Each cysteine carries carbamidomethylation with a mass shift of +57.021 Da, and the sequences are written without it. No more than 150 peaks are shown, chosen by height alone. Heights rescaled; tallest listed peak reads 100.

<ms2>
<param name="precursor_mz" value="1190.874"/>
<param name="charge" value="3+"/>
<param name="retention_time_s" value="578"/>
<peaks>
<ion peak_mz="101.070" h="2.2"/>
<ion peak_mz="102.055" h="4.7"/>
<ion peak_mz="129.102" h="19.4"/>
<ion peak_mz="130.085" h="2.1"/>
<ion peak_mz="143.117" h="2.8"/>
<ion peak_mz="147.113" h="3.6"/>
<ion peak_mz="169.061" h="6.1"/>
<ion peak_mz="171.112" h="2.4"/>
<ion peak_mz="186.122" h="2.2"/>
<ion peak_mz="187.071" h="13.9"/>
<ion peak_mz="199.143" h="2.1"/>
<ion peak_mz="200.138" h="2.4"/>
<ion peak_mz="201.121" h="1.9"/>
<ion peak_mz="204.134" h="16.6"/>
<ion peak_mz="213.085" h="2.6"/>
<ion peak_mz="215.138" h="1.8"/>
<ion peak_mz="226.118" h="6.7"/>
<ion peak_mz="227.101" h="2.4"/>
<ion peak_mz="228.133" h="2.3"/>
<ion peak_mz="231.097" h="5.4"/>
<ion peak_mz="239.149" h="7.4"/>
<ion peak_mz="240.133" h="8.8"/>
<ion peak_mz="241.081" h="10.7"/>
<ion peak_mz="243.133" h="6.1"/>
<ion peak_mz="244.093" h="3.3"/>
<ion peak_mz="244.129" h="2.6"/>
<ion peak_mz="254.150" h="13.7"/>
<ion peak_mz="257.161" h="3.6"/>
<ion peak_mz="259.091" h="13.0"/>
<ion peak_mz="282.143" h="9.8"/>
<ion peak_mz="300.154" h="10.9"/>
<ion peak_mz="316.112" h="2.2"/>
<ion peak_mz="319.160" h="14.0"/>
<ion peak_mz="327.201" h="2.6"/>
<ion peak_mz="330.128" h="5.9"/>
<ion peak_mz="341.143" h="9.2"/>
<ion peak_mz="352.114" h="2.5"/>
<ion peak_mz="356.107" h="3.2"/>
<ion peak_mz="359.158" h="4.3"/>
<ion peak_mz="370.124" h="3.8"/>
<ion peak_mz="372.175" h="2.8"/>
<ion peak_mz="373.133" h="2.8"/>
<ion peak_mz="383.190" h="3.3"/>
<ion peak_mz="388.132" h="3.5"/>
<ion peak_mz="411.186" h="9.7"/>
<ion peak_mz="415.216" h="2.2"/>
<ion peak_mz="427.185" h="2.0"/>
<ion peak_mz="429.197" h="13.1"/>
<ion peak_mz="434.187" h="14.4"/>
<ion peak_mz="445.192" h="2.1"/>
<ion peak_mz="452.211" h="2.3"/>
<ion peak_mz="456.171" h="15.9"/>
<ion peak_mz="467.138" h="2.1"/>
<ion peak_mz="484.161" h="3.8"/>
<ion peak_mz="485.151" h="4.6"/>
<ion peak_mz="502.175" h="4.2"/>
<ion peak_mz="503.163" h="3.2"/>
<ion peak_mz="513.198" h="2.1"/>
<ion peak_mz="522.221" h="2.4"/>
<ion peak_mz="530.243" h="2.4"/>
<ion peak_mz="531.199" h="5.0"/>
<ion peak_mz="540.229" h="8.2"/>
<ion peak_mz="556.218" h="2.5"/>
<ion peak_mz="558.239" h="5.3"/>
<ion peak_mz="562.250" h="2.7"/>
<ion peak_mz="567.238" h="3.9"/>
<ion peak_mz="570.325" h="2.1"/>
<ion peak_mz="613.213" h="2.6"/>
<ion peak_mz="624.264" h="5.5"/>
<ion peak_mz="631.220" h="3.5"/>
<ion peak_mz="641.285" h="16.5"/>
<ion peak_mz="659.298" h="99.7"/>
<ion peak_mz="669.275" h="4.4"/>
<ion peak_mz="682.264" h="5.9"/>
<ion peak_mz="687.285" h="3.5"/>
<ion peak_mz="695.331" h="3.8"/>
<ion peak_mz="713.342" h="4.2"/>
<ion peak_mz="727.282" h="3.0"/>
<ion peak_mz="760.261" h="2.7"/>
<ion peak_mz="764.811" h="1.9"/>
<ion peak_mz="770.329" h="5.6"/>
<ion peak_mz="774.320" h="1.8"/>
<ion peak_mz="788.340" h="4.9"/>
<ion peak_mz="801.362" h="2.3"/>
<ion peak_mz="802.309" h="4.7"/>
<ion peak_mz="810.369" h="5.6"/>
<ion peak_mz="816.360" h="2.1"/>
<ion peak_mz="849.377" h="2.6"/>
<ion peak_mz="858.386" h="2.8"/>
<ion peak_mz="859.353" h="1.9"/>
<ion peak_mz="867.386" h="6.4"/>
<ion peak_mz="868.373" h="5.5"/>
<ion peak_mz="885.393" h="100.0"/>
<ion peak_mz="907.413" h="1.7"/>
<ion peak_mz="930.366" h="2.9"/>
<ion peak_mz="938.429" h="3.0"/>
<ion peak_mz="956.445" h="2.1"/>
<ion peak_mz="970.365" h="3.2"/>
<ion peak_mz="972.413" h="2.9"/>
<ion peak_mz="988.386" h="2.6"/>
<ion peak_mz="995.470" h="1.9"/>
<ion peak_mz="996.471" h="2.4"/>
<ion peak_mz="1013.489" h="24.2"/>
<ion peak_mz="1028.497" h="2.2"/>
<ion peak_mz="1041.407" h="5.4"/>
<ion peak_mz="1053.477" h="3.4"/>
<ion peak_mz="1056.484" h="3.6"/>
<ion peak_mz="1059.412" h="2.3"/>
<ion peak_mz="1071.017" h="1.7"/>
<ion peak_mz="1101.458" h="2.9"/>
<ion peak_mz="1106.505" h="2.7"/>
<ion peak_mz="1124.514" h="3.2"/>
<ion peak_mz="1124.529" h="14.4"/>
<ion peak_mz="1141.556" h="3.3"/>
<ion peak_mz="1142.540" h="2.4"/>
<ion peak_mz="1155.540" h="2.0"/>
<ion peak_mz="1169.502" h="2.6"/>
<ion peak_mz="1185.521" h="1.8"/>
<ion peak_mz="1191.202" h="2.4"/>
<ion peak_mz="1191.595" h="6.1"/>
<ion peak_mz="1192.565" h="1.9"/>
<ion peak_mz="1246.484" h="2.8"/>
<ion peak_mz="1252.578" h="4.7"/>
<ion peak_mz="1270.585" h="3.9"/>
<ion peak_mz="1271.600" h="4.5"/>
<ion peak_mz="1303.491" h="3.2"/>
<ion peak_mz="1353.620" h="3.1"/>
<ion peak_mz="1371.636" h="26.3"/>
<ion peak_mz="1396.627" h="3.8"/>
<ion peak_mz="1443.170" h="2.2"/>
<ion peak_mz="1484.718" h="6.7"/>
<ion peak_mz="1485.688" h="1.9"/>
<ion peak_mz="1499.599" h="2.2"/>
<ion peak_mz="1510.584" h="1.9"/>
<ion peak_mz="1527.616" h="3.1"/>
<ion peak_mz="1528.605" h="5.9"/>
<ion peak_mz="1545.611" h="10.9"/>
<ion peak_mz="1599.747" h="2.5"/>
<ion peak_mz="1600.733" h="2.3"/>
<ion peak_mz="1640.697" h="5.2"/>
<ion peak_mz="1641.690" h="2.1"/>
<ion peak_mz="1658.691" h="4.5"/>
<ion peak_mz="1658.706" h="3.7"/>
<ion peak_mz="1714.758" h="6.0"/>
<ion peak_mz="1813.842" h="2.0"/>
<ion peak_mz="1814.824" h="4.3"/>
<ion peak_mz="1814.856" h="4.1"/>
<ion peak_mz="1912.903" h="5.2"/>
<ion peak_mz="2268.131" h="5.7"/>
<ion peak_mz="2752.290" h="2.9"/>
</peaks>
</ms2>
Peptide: EGIEEEDQEEDKNIVVDDITEQKPEPQDDGK - 0.99
Theoretical neutral mass: 3569.6017 Da; Share of listed intensity explained: 77%; Bond coverage: 27 of 30
Peak identities:
885.393 y8
659.298 y6
1371.636 y12
1013.489 y9
129.102 y1-H2O
204.134 y2
641.285 y6-H2O
456.171 internal PQDD
434.187 y4
1124.529 y10-NH3
319.160 y3
187.071 b2
429.197 b4
259.091 internal EE
300.154 b3
1545.611 b13
241.081 internal EE-H2O
282.143 b3-H2O
411.186 b4-H2O
341.143 internal PQD
540.229 b5-H2O
226.118 internal PQ
1484.718 y13
867.386 y8-H2O
169.061 b2-H2O
243.133 internal IE
1714.758 y15
682.264 internal PEPQDD
330.128 internal VDD
2268.131 y20
770.329 y7-H2O
868.373 y8-NH3
1041.407 b9-H2O
231.097 internal TE
558.239 b5
1912.903 y17
1640.697 b14-H2O
788.340 y7
1252.578 y11-H2O
102.055 a1
802.309 b7
669.275 b6-H2O
502.175 internal EEDQ
1814.856 y16 isotope
1270.585 y11
567.238 internal PEPQD
370.124 internal EEE-H2O
1658.706 b14
147.113 y1
257.161 internal QK
388.132 internal EEE
687.285 b6
244.093 internal DQ
1141.556 y10
503.163 internal EEED
1353.620 y12-H2O
1527.616 b13-H2O
2752.290 y24-NH3
930.366 b8
372.175 internal IEE
373.133 internal EDQ
143.117 internal GI-CO
562.250 y5
849.377 y15-NH3²⁺
213.085 internal TE-H2O
327.201 internal NIV
244.129 internal DK
1599.747 y14
200.138 internal NI-CO
227.101 internal PE
530.243 a5
996.471 y9-H2O isotope
171.112 internal GI
452.211 internal PEPQ
1059.412 b9
228.133 internal NI
186.122 y2-H2O
101.070 imm Q
445.192 internal DDIT
199.143 internal VV
1641.690 b14-H2O isotope
130.085 y1-NH3
1813.842 y16
995.470 y9-H2O
215.138 internal IT

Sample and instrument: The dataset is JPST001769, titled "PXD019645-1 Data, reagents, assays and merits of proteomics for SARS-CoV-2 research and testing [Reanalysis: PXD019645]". For digestion, trypsin was used. Spectra from Orbitrap Fusion Lumos.